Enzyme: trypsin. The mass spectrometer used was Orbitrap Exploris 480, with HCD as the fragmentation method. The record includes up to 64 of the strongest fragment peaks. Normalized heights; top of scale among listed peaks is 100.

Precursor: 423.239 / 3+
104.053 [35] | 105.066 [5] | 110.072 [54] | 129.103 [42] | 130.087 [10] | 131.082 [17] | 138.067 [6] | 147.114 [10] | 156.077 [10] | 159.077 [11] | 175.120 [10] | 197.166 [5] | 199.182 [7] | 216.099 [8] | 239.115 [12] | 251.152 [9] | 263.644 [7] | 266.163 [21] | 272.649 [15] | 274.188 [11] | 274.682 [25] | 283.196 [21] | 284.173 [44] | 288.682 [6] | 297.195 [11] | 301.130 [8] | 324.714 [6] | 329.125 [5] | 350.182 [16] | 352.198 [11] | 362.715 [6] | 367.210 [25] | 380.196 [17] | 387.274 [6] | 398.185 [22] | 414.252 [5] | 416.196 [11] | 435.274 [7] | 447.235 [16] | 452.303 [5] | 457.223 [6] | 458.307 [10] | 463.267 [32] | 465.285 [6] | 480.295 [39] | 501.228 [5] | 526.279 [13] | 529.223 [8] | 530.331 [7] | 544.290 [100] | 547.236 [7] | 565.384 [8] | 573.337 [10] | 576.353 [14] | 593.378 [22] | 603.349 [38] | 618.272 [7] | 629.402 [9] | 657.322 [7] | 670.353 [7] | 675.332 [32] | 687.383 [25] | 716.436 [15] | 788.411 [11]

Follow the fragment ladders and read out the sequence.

The neutral mass of the precursor (m/z 423.239, 3+) is 1266.695 Da.

The y ladder begins at 19.018 (water plus a proton) and is read from the C-terminus:
y1 147.114: +128.096 = K
y2 284.173: +137.059 = H
y3 447.235: +163.062 = Y
y4 544.290: +97.055 = P
y5 675.332: +131.042 = M
y6 788.411: +113.079 = L/I
Delta mass, final y ion to intact peptide (MH+): 479.29 = a gap, not read here

b ladder as read from the N-terminus, with a proton (1.007) as the base:
b? 367.210: +366.203 = a gap, not read here
b? 480.295: +113.085 = L/I
b? 593.378: +113.083 = L/I

What the steps support is <366.203>LLMPYHK; they leave the rest open. Any L could be I.

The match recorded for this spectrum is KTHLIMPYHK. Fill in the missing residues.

KTH accounts for the 366.203 gap (calc. 366.202).
Whole peptide: calculated 1266.691 Da, measured 1266.695.

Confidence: confident
Fragment ions: immonium M (104.053), immonium H (110.072), y1-H2O (129.103), y1-NH3 (130.087), y1 (147.114), int TH (239.115), int HL (251.152), y2-H2O (266.163), y4^2+ (272.649), y2 (284.173), b5-NH3^2+ (288.682), b5^2+ (297.195), int YH (301.130), b3-NH3 (350.182), int THL (352.198), b6^2+ (362.715), b3 (367.210), int PYH (398.185), y3 (447.235), a4 (452.303), b4-NH3 (463.267), int THLI (465.285), b4 (480.295), y4-H2O (526.279), int MPYH (529.223), y4 (544.290), a5 (565.384), b5-NH3 (576.353), b5 (593.378), y5 (675.332), y6 (788.411)